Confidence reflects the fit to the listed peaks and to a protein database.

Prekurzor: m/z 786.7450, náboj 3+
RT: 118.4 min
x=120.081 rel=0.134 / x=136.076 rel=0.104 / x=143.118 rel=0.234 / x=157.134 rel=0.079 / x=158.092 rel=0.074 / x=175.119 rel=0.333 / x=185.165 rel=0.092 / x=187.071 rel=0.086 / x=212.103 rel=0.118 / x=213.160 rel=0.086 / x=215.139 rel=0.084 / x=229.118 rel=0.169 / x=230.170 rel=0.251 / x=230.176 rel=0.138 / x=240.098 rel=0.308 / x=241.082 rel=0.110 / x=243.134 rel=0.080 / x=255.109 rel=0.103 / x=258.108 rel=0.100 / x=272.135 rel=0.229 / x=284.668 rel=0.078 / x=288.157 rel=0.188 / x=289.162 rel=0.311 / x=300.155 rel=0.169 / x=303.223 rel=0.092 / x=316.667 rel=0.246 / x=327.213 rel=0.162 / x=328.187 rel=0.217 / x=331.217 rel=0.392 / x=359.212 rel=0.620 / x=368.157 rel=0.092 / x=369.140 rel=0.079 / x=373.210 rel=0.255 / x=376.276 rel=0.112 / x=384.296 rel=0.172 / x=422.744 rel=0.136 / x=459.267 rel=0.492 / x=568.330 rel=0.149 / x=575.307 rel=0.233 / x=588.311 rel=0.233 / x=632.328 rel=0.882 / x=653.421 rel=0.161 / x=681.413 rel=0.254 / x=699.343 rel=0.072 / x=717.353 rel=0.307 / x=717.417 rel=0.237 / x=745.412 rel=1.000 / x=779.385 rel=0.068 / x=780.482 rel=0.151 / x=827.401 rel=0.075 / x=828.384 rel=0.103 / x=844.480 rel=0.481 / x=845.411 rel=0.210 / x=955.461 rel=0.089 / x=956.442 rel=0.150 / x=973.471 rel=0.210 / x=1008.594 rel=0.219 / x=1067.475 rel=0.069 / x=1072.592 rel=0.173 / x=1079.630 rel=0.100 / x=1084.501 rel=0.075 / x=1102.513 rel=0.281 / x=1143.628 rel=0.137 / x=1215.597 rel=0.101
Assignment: [TMT6plex]-TPM[Oxidation]GIVLDALEQQEEGINR, 0.99
Mods: a TMT 6/10/11-plex tag on the N-terminus and oxidation on M3; Elemental formula: C97[13C]4H169N26[15N]O35S; Matched intensity: 73%; Bonds covered: 15 of 18; Protein: PRA1 family protein 3 (ARL6IP5, O75915); Organism: Homo sapiens; Stretches of unproven order: P2-M3, L7-D8, G16-I17
Peak labels: 158.09 [y(1)-NH3] | 175.12 [y(1)] | 185.17 [internal IV-CO] | 187.07 [internal DA] | 213.16 [internal IV] | 215.14 [internal LE-CO] | 229.12 [internal LD] | 230.17 [cleaved tag] | 240.10 [internal EQ-H2O] | 243.13 [internal LE] | 258.11 [internal EQ] | 272.14 [y(2)-NH3] | 289.16 [y(2)] | 300.16 [internal LDA] | 303.22 [a(1)] | 328.19 [internal VLD] | 331.22 [b(1)] | 459.27 [y(4)] | 568.33 [b(4)-CH4SO] | 575.31 [b(3)] | 588.31 [y(5)] | 632.33 [b(4)] | 681.41 [b(5)-CH4SO] | 699.34 [y(6)-H2O] | 717.35 [y(6)] | 717.42 [a(5)] | 745.41 [b(5)] | 780.48 [b(6)-CH4SO] | 827.40 [y(7)-H2O] | 828.38 [y(7)-NH3] | 844.48 [b(6)] | 845.41 [y(7)] | 955.46 [y(8)-H2O] | 956.44 [y(8)-NH3] | 973.47 [y(8)] | 1008.59 [b(8)-CH4SO] | 1072.59 [b(8)] | 1079.63 [b(9)-CH4SO] | 1084.50 [y(9)-H2O] | 1102.51 [y(9)] | 1143.63 [b(9)] | 1215.60 [y(10)]

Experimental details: Sample species: Homo sapiens. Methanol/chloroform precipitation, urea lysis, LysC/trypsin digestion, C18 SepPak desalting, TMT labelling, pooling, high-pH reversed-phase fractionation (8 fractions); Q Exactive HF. The sample: run type: fraction series; material: cells; fraction: 4. The proteins had been digested by trypsin. Mass spectrometer Q Exactive HF, fragmentation HCD.